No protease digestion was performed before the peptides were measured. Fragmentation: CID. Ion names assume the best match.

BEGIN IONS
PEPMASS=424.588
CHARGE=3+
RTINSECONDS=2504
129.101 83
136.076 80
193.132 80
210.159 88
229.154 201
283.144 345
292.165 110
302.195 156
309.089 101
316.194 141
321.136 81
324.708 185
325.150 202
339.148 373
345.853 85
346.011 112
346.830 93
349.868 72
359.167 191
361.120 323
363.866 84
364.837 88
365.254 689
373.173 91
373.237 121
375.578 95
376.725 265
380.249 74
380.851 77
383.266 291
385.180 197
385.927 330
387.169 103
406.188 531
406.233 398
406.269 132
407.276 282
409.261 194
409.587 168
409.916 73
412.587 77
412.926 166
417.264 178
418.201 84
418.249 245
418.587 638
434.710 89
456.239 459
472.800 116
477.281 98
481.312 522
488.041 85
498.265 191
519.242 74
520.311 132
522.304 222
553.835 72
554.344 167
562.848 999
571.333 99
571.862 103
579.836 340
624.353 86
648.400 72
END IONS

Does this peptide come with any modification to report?
No, none.

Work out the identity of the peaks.
229.154: y2 +PL, 520.311: y4 +YK, 648.400: y5 +K, 324.708: y5 2+, 417.264: y7 2+ +GK, 481.312: y8 2+ +K, 562.848: y9 2+ +Y, 624.353: b5, 376.725: b6 2+ +K, 522.304: b8 2+ +YK, 316.194: y5-NH3 2+, 472.800: y8-NH3 2+, 283.144: a2, 418.587: prec-H2O 3+, 477.281: internal YKGK, 136.076: Imm-Y

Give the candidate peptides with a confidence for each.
{"FYKGKKYKPL": "99%"}